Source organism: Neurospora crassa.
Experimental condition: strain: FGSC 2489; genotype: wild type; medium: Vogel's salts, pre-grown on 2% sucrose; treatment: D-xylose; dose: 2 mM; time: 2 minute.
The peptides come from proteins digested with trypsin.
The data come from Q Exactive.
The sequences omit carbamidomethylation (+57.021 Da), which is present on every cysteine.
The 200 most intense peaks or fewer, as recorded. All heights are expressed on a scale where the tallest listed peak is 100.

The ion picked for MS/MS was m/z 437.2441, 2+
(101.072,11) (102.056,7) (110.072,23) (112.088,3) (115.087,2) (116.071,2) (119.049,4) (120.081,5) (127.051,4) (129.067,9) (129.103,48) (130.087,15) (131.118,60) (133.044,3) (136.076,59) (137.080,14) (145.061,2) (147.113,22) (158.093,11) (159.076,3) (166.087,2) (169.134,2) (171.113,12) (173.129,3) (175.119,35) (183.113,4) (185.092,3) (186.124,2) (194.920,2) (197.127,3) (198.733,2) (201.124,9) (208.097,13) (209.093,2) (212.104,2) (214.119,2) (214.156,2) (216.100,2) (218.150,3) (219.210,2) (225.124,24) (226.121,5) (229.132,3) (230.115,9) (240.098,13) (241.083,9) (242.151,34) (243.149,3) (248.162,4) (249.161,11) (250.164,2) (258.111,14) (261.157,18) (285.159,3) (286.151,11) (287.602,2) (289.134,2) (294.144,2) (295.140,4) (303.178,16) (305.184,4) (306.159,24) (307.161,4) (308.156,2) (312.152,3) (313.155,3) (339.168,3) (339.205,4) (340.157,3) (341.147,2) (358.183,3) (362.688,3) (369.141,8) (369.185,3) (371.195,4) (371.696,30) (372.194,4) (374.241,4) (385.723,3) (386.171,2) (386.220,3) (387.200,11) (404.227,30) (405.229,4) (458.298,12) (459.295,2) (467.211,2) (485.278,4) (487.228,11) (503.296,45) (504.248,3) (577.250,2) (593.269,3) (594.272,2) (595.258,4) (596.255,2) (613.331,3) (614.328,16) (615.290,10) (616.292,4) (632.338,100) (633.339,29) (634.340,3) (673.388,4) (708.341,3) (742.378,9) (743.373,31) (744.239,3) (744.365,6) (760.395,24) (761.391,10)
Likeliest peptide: IQEVTGAR
Estimated confidence: high, 99%
Elemental formula: C36H64N12O13
Monoisotopic mass: 872.4716 Da
Share of listed intensity explained: 50%
Bond coverage: 6 of 7
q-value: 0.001
Protein: Alanine--tRNA ligase (ALA1, Q7SHP9)
Precursor neutral mass: 872.474 Da
Peak assignments: 632.338 [y6], 503.296 [y5], 175.119 [y1], 242.151 [b2], 743.373 [y7-NH3], 404.227 [y4], 371.696 [y7-H2O++], 633.339 [y6 isotope], 760.395 [y7], 225.124 [b2-NH3], 614.328 [y6-H2O], 303.178 [y3], 258.111 [internal QE], 240.098 [internal QE-H2O], 387.200 [y4-NH3], 158.093 [y1-NH3], 101.072 [immonium Q], 286.151 [y3-NH3], 129.067 [internal GA], 201.124 [internal VT], 230.115 [internal TGA], 102.056 [immonium E], 371.195 [b3], 183.113 [internal VT-H2O], 372.194 [y7-H2O++ isotope], 405.229 [y4 isotope], 112.088 [immonium R-NH3], 386.220 [y4-H2O], 243.149 [y5-H2O++], 159.076 [internal TG], 634.340 [y6 2nd isotope], 173.129 [internal VT-CO], 229.132 [y2-NH3], 212.104 [internal TGA-H2O], 308.156 [y6-NH3++], 214.156 [a2]